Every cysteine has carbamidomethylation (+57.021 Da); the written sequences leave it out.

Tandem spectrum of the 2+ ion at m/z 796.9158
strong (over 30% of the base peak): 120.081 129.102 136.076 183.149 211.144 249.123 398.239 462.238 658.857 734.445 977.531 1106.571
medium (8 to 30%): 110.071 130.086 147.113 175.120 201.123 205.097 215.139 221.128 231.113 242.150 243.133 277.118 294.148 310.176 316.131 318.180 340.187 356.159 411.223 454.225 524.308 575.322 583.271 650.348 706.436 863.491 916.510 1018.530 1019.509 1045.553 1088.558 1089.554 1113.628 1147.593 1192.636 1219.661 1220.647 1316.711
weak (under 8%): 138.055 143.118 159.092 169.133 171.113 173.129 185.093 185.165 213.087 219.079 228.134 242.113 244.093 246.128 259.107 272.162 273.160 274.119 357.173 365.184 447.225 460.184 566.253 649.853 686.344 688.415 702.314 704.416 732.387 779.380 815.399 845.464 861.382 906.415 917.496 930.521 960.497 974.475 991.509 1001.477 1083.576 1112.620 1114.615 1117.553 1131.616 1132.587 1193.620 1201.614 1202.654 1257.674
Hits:
  EFPLENEPILTYK 0.99
PTMs: none | Precursor error: +2.3 ppm | Intensity explained: 57% | Bond coverage: 11 of 12 | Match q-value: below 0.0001 | Species: Nasonia vitripennis | Measured neutral mass: 1591.817 Da
Ions assigned: 147.113 -> y1; 310.176 -> y2; 411.223 -> y3; 524.308 -> y4; 734.445 -> y6; 863.491 -> y7; 977.531 -> y8; 1106.571 -> y9; 1219.661 -> y10; 1316.711 -> y11; 658.857 -> y11^2; 732.387 -> y12^2; 277.118 -> b2; 129.102 -> y1-H2O; 130.086 -> y1-NH3; 960.497 -> y8-NH3; 1088.558 -> y9-H2O; 1089.554 -> y9-NH3; 649.853 -> y11-H2O^2; 650.348 -> y11-NH3^2; 259.107 -> b2-H2O; 356.159 -> b3-H2O; 249.123 -> a2; 183.149 -> int. PL-CO; 211.144 -> int. PL; 215.139 -> int. LT; 243.133 -> int. LE; 244.093 -> int. EN; 340.187 -> int. PLE; 583.271 -> int. PLENE; 120.081 -> imm. F; 136.076 -> imm. Y
Likely interfering peptide: FGLEGCEILIPAM(ox)K (2+), giving 205.097 -> b2; 294.148 -> y2; 318.180 -> b3; 365.184 -> y3; 447.225 -> b4; 462.238 -> y4; 575.322 -> y5

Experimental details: The sample is from Nasonia vitripennis. Enzyme used for proteolysis: trypsin. The instrument in this experiment was Q Exactive HF.